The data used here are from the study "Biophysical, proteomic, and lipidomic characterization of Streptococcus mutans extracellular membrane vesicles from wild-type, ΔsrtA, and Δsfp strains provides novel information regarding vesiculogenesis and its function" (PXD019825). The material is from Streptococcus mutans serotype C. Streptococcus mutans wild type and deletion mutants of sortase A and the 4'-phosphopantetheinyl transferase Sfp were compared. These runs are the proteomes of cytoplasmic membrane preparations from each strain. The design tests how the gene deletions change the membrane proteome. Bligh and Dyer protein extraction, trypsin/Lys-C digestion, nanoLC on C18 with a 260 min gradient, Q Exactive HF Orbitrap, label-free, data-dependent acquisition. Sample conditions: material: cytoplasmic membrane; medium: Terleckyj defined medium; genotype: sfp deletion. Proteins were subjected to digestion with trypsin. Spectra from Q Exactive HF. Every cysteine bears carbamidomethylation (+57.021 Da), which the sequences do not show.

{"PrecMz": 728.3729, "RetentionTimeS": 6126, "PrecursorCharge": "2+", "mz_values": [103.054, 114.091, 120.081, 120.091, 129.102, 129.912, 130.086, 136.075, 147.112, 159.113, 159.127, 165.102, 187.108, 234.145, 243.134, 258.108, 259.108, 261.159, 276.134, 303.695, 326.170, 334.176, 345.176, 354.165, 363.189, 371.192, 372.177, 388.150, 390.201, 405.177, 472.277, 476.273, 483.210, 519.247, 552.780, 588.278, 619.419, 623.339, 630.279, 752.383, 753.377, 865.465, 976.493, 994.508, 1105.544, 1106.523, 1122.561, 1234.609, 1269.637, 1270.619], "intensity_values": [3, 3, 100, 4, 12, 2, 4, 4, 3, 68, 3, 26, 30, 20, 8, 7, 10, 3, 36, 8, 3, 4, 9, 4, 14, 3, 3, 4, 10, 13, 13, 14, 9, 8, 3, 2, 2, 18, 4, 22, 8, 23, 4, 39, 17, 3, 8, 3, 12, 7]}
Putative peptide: SVFQEIEFLESK, 0.99
Modifications: none; Elemental formula: C67H102N14O22; Share of listed intensity explained: 81%; Cleavages seen: 10 of 11; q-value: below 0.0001; Source protein: Energy-coupling factor transporter ATP-binding protein EcfA2 (ecfA2, Q8DRS0); Protein positions: 231-242; Species: Streptococcus mutans; Measured neutral mass: 1454.731 Da
Fragment ions: y1 = 147.11, y2 = 234.15, y3 = 363.19, y4 = 476.27, y5 = 623.34, y6 = 752.38, y7 = 865.47, y8 = 994.51, y9 = 1122.56, y10 = 1269.64, b2 = 187.11, b3 = 334.18, y1-H2O = 129.10, y1-NH3 = 130.09, y3-H2O = 345.18, y8-H2O = 976.49, y9-NH3 = 1105.54, y9-H2O 2+ = 552.78, a2 = 159.11, int EI = 243.13, int QE = 258.11, int FL = 261.16, int FQ = 276.13, int EIE-H2O = 354.17, int QEI = 371.19, int EIE = 372.18, int IEF = 390.20, int FQE = 405.18, int EIEF = 519.25, Imm-F = 120.08